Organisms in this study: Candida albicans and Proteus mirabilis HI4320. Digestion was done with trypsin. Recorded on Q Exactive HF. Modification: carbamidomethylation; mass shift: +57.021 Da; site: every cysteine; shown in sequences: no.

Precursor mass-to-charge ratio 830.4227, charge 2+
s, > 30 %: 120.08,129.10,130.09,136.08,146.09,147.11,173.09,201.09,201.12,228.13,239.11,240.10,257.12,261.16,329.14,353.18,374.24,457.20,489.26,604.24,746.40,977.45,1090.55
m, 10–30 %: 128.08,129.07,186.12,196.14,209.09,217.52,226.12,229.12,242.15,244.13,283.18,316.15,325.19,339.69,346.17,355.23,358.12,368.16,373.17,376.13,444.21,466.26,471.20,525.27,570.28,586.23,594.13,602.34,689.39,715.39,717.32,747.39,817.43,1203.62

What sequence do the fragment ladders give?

Precursor m/z 830.4227, charge 2+, neutral mass 1658.831 Da.

We read the y series from the C-terminus, starting from water plus a proton (19.018):
y1 147.11: +128.09 = K
y2 261.16: +114.05 = N
y3 374.24: +113.08 = L/I
y4 489.26: +115.02 = D
y6 689.39: +200.13 = a gap that may be L/I + S, or T + V (this step gives no order)
y7 746.40: +57.01 = G
y8 817.43: +71.03 = A
y9 977.45: +160.02 = C(+57.02)
y10 1090.55: +113.10 = L/I
y11 1203.62: +113.07 = L/I
Going from the last y ion to the whole peptide (MH+): 456.22 = an open gap

Start at 1.007 (a proton) and follow the b series from the N-terminus:
b2 201.09: +200.08 = a gap that may be A + E (this step gives no order)
b3 329.14: +128.05 = Q
b4 457.20: +128.06 = Q
b5 570.28: +113.08 = L/I

The steps fix {200.08}QQLLCAG{200.13}DLNK, where a mass stands for residues that they leave open. Each L may be isoleucine.

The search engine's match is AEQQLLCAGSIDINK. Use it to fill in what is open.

Gap 200.08 -> AE (200.080)
Gap 200.13 -> SI (200.116)
Calculated mass 1658.830 Da; observed 1658.831 Da.

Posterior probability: 99%
Assigned peaks: 147.11: y_1 | 261.16: y_2 | 374.24: y_3 | 489.26: y_4 | 689.39: y_6 | 746.40: y_7 | 817.43: y_8 | 977.45: y_9 | 1090.55: y_10 | 1203.62: y_11 | 201.09: b_2 | 329.14: b_3 | 457.20: b_4 | 570.28: b_5 | 129.10: y_1-H2O | 130.09: y_1-NH3 | 244.13: y_2-NH3 | 173.09: a_2 | 316.15: internal SID | 355.23: internal QLL | 373.17: internal GSID | 376.13: internal CAGS